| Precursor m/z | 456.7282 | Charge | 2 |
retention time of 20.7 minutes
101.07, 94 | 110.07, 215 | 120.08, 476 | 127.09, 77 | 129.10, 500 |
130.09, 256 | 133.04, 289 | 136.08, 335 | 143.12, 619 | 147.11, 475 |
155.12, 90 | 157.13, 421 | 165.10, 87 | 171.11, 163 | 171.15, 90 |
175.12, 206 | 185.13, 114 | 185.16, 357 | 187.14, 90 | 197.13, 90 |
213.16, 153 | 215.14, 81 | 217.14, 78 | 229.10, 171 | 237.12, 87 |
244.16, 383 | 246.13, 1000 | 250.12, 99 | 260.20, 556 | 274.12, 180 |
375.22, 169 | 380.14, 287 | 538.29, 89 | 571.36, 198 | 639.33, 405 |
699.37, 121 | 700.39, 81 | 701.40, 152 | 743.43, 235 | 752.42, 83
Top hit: C[+57.0215]LTYDLK
Confidence: high
Mods: carbamidomethylation on C1; Elemental formula: C40H65N9O13S; Monoisotopic mass: 911.4423 Da; Intensity explained: 48%; Cleavages seen: 6 of 6; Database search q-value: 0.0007; Protein: Malate dehydrogenase [NADP], chloroplastic (At5g58330, Q8H1E2); Peptide ends: one end was not made by the enzyme; Stretches of unproven order: none
Peak assignments: y1 at 147.11, y2 at 260.20, y3 at 375.22, y4 at 538.29, y5 at 639.33, y6 at 752.42, b2 at 274.12, y1-H2O at 129.10, y1-NH3 at 130.09, a1 at 133.04, a2 at 246.13, int. TYD at 380.14, imm Y at 136.08

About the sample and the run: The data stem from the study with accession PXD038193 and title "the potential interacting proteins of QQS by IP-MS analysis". Organism: Arabidopsis thaliana. Sample conditions: material: anthers; time: flower stage 12-15; genotype: QQS overexpression (35S:QQS-Flag); extract: anti-FLAG immunoprecipitation. The digestion used trypsin. Instrument = LTQ; fragmentation = HCD.